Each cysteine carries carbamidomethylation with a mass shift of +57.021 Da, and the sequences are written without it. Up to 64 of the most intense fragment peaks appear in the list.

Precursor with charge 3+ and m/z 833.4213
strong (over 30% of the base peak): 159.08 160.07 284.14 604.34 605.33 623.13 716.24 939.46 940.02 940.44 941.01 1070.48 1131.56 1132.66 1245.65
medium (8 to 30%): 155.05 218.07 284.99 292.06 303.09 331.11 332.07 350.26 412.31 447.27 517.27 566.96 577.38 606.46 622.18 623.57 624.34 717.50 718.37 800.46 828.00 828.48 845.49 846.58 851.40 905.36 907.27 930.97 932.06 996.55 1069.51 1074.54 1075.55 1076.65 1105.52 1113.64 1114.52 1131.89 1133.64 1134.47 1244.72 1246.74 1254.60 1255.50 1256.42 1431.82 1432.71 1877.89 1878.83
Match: KYCGLPGEYWLGNDKISQLTR [very strong, 99%]
PTMs: only the fixed ones | Elemental formula: C112H172N30O33S | Calculated monoisotopic mass: 2497.2424 Da | Mass error: -0.1 ppm | Intensity explained: 28% | Cleavages seen: 11 of 20 | Taxon: Mus musculus | Stretches of unproven order: K1-Y2, C3-L5, P6-E8, N13-D14, Q18-R21
Ions assigned: imm. W at 159.08; b(2) at 292.06; y(4) at 517.27; y(5) at 604.34; b(5) at 622.18; y(11)^2 at 623.13; y(12)^2 at 716.24; y(6) at 717.50; y(7)-NH3 at 828.48; y(7) at 845.49; b(8) at 905.36; y(16)^2 at 939.46; y(9) at 1074.54; y(10)-NH3 at 1114.52; y(10) at 1131.56; y(11) at 1244.72; b(10) at 1254.60

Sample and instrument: The sample comes from Mus musculus. Protein cleavage by trypsin. Fragment m/z values are accurate only to about 0.5.